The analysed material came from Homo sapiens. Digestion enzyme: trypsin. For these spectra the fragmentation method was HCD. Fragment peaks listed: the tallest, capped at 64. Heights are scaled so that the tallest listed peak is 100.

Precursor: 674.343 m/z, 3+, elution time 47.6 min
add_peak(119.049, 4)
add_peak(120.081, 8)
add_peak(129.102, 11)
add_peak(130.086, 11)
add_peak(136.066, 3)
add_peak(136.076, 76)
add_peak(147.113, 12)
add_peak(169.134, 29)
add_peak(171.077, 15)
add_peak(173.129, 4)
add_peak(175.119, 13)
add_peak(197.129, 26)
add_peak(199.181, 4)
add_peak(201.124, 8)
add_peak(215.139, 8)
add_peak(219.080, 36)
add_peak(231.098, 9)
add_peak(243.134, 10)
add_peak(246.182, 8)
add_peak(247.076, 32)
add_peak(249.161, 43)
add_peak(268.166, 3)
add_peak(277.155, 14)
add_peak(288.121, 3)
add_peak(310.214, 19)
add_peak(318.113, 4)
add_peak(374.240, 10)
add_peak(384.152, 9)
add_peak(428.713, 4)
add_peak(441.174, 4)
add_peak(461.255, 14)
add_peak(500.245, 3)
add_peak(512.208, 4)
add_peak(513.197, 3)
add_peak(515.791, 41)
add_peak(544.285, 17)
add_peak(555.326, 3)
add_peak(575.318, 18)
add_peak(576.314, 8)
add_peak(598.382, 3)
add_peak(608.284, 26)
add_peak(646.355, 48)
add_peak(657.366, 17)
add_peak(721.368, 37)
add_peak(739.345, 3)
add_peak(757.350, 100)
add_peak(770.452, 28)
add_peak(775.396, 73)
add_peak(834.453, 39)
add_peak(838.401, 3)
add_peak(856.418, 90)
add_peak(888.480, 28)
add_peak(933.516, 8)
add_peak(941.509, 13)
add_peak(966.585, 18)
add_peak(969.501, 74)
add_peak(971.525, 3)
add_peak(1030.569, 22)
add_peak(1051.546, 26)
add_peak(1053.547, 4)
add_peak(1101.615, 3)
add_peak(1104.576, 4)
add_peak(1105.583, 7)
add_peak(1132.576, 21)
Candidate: ERVEAGDVIYIEANSGAVK picked at isotope +1, good
Theoretical neutral mass: 2019.0273 Da; Bonds covered: 10 of 18; Protein match: RuvB-like 1 (RUVBL1, Q9Y265); Location: 183-201; Measured neutral mass: 2020.007 Da (M+1 peak); Stretches of unproven order: E1-D7, N14-S15, G16-A17
Peak identities: 129.102: y(1)-H2O, 130.086: y(1)-NH3, 136.076: immonium Y, 147.113: y(1), 215.139: int. IE-CO, 243.134: int. IE, 246.182: y(2), 249.161: int. IY-CO, 277.155: int. IY, 374.240: y(4), 428.713: b(8)^2, 575.318: y(6), 646.355: y(7), 739.345: b(7)-H2O, 757.350: b(7), 775.396: y(8), 838.401: b(8)-H2O, 856.418: b(8), 888.480: y(9), 941.509: a(9), 969.501: b(9), 1051.546: y(10), 1104.576: a(10), 1105.583: a(10) 13C, 1132.576: b(10)